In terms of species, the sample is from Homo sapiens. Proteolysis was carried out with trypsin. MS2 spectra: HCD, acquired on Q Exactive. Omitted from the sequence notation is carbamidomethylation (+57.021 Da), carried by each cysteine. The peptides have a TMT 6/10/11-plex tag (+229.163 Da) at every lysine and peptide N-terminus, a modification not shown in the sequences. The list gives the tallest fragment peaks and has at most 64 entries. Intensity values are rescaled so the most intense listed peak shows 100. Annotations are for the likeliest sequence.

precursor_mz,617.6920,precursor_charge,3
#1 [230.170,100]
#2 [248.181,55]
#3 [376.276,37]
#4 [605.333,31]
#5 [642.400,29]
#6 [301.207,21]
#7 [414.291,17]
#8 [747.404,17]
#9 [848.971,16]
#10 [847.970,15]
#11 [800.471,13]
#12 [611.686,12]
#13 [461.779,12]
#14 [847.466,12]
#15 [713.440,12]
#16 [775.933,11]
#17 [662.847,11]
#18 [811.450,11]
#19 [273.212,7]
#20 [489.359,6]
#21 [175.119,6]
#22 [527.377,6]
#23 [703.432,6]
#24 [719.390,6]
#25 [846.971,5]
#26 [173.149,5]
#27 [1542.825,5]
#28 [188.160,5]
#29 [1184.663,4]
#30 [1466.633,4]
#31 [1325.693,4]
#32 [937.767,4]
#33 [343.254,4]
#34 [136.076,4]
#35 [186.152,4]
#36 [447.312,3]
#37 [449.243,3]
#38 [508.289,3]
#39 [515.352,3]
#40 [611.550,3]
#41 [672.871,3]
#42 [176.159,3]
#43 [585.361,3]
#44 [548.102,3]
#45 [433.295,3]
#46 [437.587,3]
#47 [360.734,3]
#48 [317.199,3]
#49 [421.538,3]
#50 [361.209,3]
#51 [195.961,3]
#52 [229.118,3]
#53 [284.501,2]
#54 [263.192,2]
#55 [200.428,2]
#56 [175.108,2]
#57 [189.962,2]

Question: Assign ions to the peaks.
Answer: {"cleaved tag": 230.170, "y1": 376.276, "y9^2": 605.333, "b4": 642.400, "b1": 301.207, "b2": 414.291, "b6": 800.471, "precursor-H2O^3": 611.686, "y6^2": 461.779, "b5": 713.440, "y12^2": 775.933, "y10^2": 662.847, "a1": 273.212, "b3": 527.377, "y4-NH3": 703.432, "y11^2": 719.390, "y2-NH3": 515.352, "y4^2": 360.734, "int LD": 229.118}

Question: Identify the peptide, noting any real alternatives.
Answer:
1) ALLDASETTSTRK, 0.99

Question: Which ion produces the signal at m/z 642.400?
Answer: mz=642.400; ion=b4; description=the first 4 residues (ALLD), charge 1+